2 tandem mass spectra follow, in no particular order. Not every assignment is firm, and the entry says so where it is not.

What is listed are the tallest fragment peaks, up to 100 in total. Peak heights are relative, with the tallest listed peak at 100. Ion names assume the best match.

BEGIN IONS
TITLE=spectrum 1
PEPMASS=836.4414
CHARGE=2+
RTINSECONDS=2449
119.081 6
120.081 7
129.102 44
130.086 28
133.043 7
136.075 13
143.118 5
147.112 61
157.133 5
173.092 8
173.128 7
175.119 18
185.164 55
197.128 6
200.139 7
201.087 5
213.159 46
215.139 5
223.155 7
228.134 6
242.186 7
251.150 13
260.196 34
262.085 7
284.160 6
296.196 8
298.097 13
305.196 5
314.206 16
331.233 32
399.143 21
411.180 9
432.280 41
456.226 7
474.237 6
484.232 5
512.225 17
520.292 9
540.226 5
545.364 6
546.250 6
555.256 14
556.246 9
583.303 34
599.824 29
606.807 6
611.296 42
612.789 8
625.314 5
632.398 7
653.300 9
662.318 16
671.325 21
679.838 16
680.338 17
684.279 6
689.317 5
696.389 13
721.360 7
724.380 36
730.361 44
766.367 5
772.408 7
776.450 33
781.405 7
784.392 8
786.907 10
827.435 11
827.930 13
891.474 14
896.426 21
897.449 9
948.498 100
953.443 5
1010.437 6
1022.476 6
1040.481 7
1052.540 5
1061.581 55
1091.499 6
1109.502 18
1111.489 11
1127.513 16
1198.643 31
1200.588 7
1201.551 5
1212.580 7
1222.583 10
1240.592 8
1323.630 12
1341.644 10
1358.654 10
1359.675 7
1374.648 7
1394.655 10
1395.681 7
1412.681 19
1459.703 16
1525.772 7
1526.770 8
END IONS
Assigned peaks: 948.50 is y10; 147.11 is y1; 185.16 is a2; 1061.58 is y11; 213.16 is b2; 129.10 is y1-H2O; 730.36 is y14^2; 611.30 is b5; 432.28 is y4; 724.38 is b6; 260.20 is y2; 583.30 is a5; 776.45 is y8; 331.23 is y3; 1198.64 is y12; 599.82 is y12^2; 130.09 is y1-NH3; 671.33 is b13^2; 399.14 is internal TC(cam)H; 896.43 is b8; 1412.68 is b14; 1109.50 is b11-H2O; 680.34 is y13^2 isotope; 512.23 is internal ITC(cam)H; 314.21 is b3; 662.32 is b13-H2O^2; 1127.51 is b11; 679.84 is y13^2; 555.26 is b11-H2O^2; 891.47 is y9; 251.15 is internal HL; 696.39 is a6; 298.10 is internal C(cam)H; 827.93 is parent-NH3^2; 1323.63 is b13-H2O; 827.44 is parent-H2O^2; 1222.58 is b12-H2O; 1341.64 is b13; 786.91 is y15^2; 411.18 is internal C(cam)HL; 1526.77 is b15 isotope; 1240.59 is b12; 296.20 is b3-H2O; 173.09 is internal TA; 781.41 is b7; 1040.48 is b10; 242.19 is y2-H2O; 1525.77 is b15; 632.40 is y6; 456.23 is b4-H2O; 223.16 is internal HL-CO; 133.04 is immonium C(cam); 721.36 is y14-H2O^2; 262.09 is internal TC(cam); 197.13 is internal IT-H2O; 545.36 is y5; 474.24 is b4; 1022.48 is b10-H2O; 215.14 is internal IT; 953.44 is b9
Best match: VITC(cam)HLGN(deam)GSSITAIK
P(correct): 99%
Other candidates: -
Molecular formula: C71H122N20O24S | Calculated monoisotopic mass: 1670.8662 Da | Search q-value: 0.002 | Precursor neutral mass: 1670.868 Da

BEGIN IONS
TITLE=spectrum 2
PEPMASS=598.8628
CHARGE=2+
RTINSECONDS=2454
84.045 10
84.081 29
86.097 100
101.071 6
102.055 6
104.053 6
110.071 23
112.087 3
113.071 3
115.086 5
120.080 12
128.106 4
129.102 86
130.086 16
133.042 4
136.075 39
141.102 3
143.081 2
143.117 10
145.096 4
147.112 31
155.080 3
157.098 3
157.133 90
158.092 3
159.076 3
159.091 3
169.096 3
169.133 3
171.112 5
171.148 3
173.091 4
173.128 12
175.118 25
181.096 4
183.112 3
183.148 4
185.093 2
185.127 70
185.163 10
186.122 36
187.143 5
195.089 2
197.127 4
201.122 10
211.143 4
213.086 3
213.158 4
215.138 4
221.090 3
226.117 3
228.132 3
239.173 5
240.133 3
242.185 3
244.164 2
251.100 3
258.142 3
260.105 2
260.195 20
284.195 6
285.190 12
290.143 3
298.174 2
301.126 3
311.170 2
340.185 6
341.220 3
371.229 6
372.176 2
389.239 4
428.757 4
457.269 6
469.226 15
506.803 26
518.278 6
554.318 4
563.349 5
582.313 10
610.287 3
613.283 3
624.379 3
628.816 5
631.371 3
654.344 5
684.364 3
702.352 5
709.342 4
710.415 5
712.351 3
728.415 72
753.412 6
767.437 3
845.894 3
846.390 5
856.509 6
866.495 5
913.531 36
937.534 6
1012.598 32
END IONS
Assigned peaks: 86.10 is immonium L/I; 157.13 is a2; 129.10 is y1-H2O; 728.42 is y6; 185.13 is b2; 913.53 is y8; 186.12 is internal GK; 1012.60 is y9; 147.11 is y1; 84.08 is immonium K-NH3; 506.80 is y9^2; 260.20 is y2; 130.09 is y1-NH3; 469.23 is internal PLEE; 285.19 is internal VGK; 84.05 is immonium E-H2O; 185.16 is internal IV-CO; 582.31 is internal PLEEL; 102.06 is immonium E; 518.28 is y4; 340.19 is internal PLE; 856.51 is y7; 284.20 is b3; 937.53 is b9; 457.27 is y8^2; 371.23 is y3-H2O; 563.35 is y10^2; 211.14 is internal PL; 213.16 is internal IV; 428.76 is y7^2; 183.15 is internal PL-CO; 389.24 is y3; 157.10 is internal VG; 341.22 is b4; 242.19 is y2-H2O; 372.18 is internal LEE
Best match: AIVGKPLEELK
P(correct): 75%
Other candidates: ALVGKPLEELK (prob. 15%)
Precursor neutral mass: 1195.711 Da

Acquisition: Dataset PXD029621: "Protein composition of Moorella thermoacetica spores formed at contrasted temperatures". Species of origin: Moorella thermoacetica ATCC 39073. The sample: strain: ATCC 39073; material: spores; treatment: sporulation at 55 °C; medium: meat liver agar; extract: total spore protein extract. The proteins had been digested by trypsin. The fragmentation method was HCD, and the measurements were made on Exactive Plus.